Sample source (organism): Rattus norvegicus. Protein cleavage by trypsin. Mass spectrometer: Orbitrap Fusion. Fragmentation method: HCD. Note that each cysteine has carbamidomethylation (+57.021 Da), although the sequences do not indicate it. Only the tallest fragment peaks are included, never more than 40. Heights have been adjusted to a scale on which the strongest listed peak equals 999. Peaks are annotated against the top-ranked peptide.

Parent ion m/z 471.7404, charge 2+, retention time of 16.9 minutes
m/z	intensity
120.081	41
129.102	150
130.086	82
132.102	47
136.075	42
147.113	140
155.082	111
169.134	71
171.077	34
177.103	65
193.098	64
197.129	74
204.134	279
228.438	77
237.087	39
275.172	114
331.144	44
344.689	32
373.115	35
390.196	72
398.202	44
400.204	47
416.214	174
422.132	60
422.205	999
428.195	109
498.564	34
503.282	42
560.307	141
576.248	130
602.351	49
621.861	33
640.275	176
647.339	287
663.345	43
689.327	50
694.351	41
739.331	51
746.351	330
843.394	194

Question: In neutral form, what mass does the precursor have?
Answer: Result 941.466 Da; calc: (m/z − 1.00728) × 2.

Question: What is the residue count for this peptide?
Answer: 9 residues long.

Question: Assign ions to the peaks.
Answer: 129.102 is y1-H2O; 130.086 is y1-NH3; 147.113 is y1; 155.082 is PG internal; 169.134 is a2; 197.129 is b2; 204.134 is y2; 331.144 is GLC internal; 373.115 is CPD internal; 398.202 is y4-H2O; 416.214 is y4; 422.205 is y8(2+); 428.195 is PGLC internal; 576.248 is y5; 640.275 is PGLCPD internal; 689.327 is y6; 746.351 is y7; 843.394 is y8

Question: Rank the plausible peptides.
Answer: VPGLCPDGK
Reliability: near certain

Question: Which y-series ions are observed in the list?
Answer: y1, y2, y4, y5, y6, y7 and y8.

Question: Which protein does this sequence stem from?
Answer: Cartilage intermediate layer protein (Cilp, A0ABK0LIQ2), residues 264 to 272.

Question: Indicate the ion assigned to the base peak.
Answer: Peak at m/z 422.205, assigned y8(2+): the last 8 residues (PGLCPDGK), charge 2+.